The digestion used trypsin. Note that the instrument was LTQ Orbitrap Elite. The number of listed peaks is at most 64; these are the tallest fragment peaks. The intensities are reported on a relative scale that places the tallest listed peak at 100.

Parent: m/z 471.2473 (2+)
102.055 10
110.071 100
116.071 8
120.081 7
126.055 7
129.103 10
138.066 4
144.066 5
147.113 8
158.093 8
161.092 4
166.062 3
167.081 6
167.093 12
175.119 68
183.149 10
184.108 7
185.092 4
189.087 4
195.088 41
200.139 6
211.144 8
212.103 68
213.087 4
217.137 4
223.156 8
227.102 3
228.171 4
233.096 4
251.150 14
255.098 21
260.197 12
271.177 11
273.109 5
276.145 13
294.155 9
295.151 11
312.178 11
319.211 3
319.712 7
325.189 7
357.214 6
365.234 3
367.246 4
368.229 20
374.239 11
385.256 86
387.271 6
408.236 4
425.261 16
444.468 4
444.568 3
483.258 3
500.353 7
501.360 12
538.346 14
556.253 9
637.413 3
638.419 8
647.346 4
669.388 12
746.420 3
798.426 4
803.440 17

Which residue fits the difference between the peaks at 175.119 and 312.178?
The peaks are 137.059 apart, matching histidine (H) with residue mass 137.059.

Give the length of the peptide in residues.
A total of 7 residues.

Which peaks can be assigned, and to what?
immonium E: 102.055
immonium H: 110.071
a1: 116.071
b1: 144.066
y1-NH3: 158.093
y1: 175.119
b2-H2O: 255.098
b2: 273.109
y2-NH3: 295.151
y2: 312.178
y3-NH3: 408.236
y3: 425.261
y4: 538.346
y5: 669.388
y6: 798.426

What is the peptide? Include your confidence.
(+42.01)-TEMIIHR
How sure: 99%
Close rivals: nothing close

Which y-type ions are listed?
y1, y2, y3, y4, y5 and y6.

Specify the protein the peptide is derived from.
Uncharacterized protein (CLF_109936, G7YK00, Clonorchis sinensis), residues 2 to 8.

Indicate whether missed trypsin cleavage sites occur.
There are none.

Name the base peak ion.
The peak at m/z 110.071 is the ion immonium H, which here means the immonium ion of histidine.